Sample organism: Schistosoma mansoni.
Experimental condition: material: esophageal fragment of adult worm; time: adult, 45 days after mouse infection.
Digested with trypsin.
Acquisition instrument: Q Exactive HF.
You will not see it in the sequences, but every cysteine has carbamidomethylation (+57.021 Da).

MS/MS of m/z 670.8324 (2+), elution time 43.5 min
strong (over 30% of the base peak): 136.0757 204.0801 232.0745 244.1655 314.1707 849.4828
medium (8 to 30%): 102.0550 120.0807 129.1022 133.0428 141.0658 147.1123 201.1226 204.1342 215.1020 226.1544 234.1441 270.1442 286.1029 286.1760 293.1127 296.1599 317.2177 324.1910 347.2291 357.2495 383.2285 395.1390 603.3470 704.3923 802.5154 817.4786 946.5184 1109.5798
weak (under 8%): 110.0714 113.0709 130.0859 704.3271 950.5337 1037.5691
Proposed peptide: CAYELTNTALGK, very likely
Modifications: only the fixed ones | Calculated monoisotopic mass: 1339.6442 Da | Precursor mass error: +4.5 ppm | Cleavages seen: 8 of 11 | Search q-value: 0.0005 | Protein: Putative syntaxin binding protein-1,2,3 (A0A3Q0KLU6) | Position in protein: 561-572 | Organism: Schistosoma mansoni | Order taken from the database: C1-A2, N7-A9
Peaks accounted for:
Imm-E: 102.0550
y1-18: 129.1022
y1-17: 130.0859
a1: 133.0428
Imm-Y: 136.0757
y1: 147.1123
a2: 204.0801
y2: 204.1342
b2: 232.0745
internal TAL: 286.1760
y3: 317.2177
b3: 395.1390
y6: 603.3470
y7: 704.3923
y8: 817.4786
y9: 946.5184
y10: 1109.5798